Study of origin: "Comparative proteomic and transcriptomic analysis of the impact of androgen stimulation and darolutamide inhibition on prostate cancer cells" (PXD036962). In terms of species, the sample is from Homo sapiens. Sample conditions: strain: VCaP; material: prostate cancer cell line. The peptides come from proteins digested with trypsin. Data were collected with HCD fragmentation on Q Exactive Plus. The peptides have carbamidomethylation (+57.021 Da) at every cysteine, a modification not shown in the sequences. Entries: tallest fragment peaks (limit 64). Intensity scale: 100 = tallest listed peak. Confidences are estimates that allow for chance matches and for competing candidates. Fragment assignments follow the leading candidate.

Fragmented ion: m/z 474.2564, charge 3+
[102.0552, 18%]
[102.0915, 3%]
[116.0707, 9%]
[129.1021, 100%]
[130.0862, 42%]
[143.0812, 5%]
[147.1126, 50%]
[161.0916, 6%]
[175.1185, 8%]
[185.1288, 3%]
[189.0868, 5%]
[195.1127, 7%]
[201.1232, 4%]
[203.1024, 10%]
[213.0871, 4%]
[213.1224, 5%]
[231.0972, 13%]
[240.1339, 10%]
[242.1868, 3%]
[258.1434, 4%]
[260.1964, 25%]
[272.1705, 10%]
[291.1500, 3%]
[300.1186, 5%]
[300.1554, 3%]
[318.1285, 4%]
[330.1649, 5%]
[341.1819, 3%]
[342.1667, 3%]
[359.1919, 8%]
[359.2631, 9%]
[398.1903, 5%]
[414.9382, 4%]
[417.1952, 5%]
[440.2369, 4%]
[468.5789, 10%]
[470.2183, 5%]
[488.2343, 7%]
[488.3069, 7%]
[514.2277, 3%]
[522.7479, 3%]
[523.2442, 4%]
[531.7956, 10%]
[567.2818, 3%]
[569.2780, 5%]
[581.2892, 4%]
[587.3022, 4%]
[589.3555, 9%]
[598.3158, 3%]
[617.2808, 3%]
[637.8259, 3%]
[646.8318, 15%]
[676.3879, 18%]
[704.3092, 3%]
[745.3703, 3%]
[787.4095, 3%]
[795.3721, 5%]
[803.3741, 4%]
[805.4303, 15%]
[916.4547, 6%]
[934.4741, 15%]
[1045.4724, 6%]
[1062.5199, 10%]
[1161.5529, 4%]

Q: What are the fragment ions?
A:
147.11	y1 +K
260.20	y2 +L
359.26	y3 +V
488.31	y4 +E
589.36	y5 +T
676.39	y6 +S
805.43	y7 +E
934.47	y8 +E
646.83	y11^2 +TEK
359.19	b3 +KTE
745.37	b6 +KEE
1161.55	b10
581.29	b10^2
637.83	b11^2 +L
129.10	y1-H2O
130.09	y1-NH3
242.19	y2-H2O
787.41	y7-H2O
916.45	y8-H2O
587.30	y10-H2O^2
213.12	b2-NH3
341.18	b3-H2O
342.17	b3-NH3
598.32	b5-H2O
300.16	b5-NH3^2
1045.47	b9-NH3
522.75	b9-H2O^2
468.58	precursor-NH3^3
161.09	internal-ST-CO
189.09	internal-ST
203.10	internal-TE-CO
213.09	internal-TE-H2O
231.10	internal-TE
240.13	internal-EK-H2O
258.14	internal-EK
300.12	internal-EST-H2O
318.13	internal-EST
330.16	internal-TEV
417.20	internal-STEV
488.23	internal-TEKE
102.06	imm. E

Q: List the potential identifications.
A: KTEKEESTEVLK
Estimated confidence: 99%
Alternative assignments: none close

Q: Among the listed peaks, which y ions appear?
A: y1, y2, y3, y4, y5, y6, y7, y8 and y11.

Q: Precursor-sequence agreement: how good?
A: Calc. m/z 474.2558, error +1.2 ppm.

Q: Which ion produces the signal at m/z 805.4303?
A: The ion at m/z 805.4303 is y7, corresponding to the last 7 residues (ESTEVLK), charge 1+.

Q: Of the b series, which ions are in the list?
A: b3, b6, b10 and b11.